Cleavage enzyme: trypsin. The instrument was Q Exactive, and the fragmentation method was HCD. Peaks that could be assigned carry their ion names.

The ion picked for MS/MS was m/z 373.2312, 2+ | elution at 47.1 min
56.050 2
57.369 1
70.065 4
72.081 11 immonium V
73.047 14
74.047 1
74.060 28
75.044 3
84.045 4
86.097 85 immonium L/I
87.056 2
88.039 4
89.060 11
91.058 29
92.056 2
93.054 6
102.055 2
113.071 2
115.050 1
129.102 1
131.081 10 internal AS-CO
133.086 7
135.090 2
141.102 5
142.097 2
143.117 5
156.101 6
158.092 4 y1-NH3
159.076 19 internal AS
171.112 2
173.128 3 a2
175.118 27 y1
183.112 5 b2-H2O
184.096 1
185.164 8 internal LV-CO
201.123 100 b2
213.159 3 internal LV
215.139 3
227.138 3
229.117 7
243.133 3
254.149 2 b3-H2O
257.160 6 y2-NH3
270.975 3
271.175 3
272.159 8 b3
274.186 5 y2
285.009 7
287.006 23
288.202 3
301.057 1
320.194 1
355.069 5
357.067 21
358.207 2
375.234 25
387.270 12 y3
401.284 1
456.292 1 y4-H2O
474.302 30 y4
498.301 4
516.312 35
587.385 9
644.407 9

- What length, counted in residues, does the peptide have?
  7 amino acid residues.

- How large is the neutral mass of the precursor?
  The value is 744.448 Da, the product of (m/z − 1.00728) and 2.

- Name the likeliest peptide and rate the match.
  {"SLASLVR": "99%"}

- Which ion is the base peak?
  m/z 201.123 is b2: the first 2 residues (SL), charge 1+.

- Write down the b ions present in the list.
  b2 and b3.

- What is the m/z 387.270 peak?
  Ion: y3. m/z: 387.270. Corresponds to the last 3 residues (LVR), charge 1+.